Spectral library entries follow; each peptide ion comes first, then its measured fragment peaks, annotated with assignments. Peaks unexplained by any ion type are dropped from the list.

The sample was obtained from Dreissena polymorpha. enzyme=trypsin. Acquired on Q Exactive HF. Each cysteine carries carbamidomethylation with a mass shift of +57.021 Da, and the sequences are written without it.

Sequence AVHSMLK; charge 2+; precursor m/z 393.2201
72.081 = 79% "immonium V"
84.081 = 75% "immonium K-17"
86.097 = 44% "immonium L/I"
110.072 = 100% "immonium H"
129.102 = 73% "y_1-18"
130.086 = 58% "y_1-17"
143.118 = 96% "a_2"
147.113 = 65% "y_1"
171.113 = 8% "b_2"
219.079 = 9% "internal SM"
225.098 = 22% "internal HS"
260.197 = 21% "y_2"
290.162 = 7% "b_3-18"
299.162 = 20% "y_5-18(2+)"
308.168 = 69% "b_3"
356.141 = 32% "internal HSM"
357.703 = 6% "y_6(2+)"
391.241 = 11% "y_3"
395.202 = 19% "b_4"
469.222 = 22% "internal HSML"
478.273 = 41% "y_4"
508.234 = 7% "b_5-18"
615.325 = 21% "y_5"
Confidence: 0.99

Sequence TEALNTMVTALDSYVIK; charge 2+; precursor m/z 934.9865
129.102 = 9% "y_1-18"
136.076 = 9% "immonium Y"
147.113 = 10% "y_1"
157.133 = 8% "internal AL-28"
185.128 = 10% "internal AL"
203.103 = 28% "a_2"
216.098 = 16% "internal NT"
228.134 = 7% "internal LN"
231.097 = 86% "b_2"
260.197 = 17% "y_2"
284.123 = 7% "b_3-18"
299.171 = 9% "internal ALN"
302.135 = 100% "b_3"
329.182 = 5% "internal LNT"
350.171 = 6% "internal SYV"
359.266 = 10% "y_3"
387.223 = 7% "a_4"
400.218 = 7% "internal ALNT"
401.201 = 6% "internal TALD"
415.220 = 11% "b_4"
522.329 = 7% "y_4"
609.363 = 25% "y_5"
612.300 = 7% "b_6-18"
724.383 = 16% "y_6"
837.474 = 16% "y_7"
908.511 = 21% "y_8"
1009.558 = 53% "y_9"
1108.625 = 43% "y_10"
1239.666 = 27% "y_11"
1340.714 = 19% "y_12"
1436.742 = 6% "y_13-18"
1437.724 = 8% "y_13-17"
1454.751 = 26% "y_13"
Confidence: 0.99